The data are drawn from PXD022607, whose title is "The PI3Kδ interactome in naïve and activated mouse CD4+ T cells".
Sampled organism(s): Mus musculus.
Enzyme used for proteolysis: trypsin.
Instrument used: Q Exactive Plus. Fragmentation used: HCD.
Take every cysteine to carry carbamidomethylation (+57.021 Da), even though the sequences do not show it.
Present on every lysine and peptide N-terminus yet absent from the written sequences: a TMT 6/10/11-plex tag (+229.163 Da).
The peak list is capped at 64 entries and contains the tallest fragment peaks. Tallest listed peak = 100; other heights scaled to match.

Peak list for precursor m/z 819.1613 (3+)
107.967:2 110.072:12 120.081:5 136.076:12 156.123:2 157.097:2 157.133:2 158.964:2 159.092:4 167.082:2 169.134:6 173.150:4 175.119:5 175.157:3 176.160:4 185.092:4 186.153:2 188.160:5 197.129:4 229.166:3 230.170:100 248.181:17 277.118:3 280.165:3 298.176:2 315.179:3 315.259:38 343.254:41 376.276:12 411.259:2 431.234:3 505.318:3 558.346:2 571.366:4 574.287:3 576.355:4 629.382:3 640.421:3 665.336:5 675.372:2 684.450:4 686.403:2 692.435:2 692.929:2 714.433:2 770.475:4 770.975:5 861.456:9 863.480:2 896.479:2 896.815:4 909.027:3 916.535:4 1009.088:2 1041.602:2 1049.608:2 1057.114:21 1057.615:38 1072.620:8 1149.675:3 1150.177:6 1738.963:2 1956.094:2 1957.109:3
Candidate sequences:
- IPSLFEIVVRPTGQLAEK - highly likely
PTMs: only the fixed ones; Molecular formula: C108[13C]8H193N25[15N]2O30; Theoretical neutral mass: 2454.4616 Da; Mass error: +0.2 ppm; Bond coverage: 7 of 17; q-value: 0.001; Protein match: Zinc finger CCCH domain-containing protein 4 (Zc3h4, Q6ZPZ3); Species: Mus musculus; Neutral mass: 2454.462 Da; Order taken from the database: P2-L4, F5-E6, I7-R10, P11-L15
Ions assigned:
immonium F 120.081
whole tag 230.170
y3-17^2+ 280.165
int(PSL) 298.176
a1 315.259
b1 343.254
y1 376.276
y2 505.318
y3-18 558.346
int(PSLFE) 574.287
y3 576.355
b4 640.421
b10^2+ 692.435
y12^2+ 770.475
y12^2+ 13C 770.975
b6 916.535
y17^2+ 1057.114
y17^2+ 13C 1057.615
y8 1072.620